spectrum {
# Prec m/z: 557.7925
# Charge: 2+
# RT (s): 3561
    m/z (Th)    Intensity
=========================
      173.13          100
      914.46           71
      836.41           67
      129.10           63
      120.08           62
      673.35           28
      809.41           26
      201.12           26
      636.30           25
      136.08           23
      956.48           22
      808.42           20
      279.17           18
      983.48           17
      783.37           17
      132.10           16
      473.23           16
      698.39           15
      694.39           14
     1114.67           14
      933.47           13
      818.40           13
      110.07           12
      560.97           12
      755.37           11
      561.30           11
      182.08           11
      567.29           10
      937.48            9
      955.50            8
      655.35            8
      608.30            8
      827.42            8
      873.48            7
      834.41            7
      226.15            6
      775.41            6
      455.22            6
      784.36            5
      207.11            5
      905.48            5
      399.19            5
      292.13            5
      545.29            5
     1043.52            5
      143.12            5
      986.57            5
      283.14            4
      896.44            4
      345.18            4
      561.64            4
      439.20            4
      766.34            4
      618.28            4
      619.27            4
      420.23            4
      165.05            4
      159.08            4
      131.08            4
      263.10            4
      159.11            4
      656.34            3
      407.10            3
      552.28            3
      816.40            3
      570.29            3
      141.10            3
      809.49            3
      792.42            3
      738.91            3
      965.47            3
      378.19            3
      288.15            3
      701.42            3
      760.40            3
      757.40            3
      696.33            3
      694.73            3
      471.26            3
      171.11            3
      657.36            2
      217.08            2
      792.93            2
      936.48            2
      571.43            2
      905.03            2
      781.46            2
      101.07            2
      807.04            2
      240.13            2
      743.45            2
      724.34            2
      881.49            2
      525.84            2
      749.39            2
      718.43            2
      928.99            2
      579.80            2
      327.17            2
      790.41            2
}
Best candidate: SLSEKQYFL
Estimated probability: 99%
Chemical formula: C52H79N11O16; Intensity explained: 58%; Backbone bonds with an ion: 7 of 8; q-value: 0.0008; Protein match: Up-regulator of cell proliferation (URGCP, Q8TCY9); Order taken from the database: S1-L2
Assignments: 132.10: y1 | 279.17: y2 | 570.29: y4 | 698.39: y5 | 827.42: y6 | 914.46: y7 | 201.12: b2 | 288.15: b3 | 545.29: b5 | 673.35: b6 | 836.41: b7 | 983.48: b8 | 552.28: y4-H2O | 809.41: y6-H2O | 399.19: b4-H2O | 655.35: b6-H2O | 818.40: b7-H2O | 965.47: b8-H2O | 173.13: a2 | 808.42: a7 | 217.08: int. SE | 292.13: int. QY | 327.17: int. SEK-H2O | 345.18: int. SEK | 420.23: int. KQY | 439.20: int. QYF | 473.23: int. SEKQ | 567.29: int. KQYF | 101.07: imm. Q | 120.08: imm. F | 136.08: imm. Y

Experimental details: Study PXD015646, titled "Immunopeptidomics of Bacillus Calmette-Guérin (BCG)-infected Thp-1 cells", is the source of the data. The sample: organism: Homo sapiens infected with Mycobacterium bovis BCG; strain: THP-1; material: macrophage-like cells (PMA-differentiated); treatment: infection with BCG-GFP; extract: HLA class I-bound peptides (W6/32 immunoprecipitation); fraction: pooled even HPLC fractions. These are peptides measured without any protease digest. Measured on Orbitrap Fusion Lumos.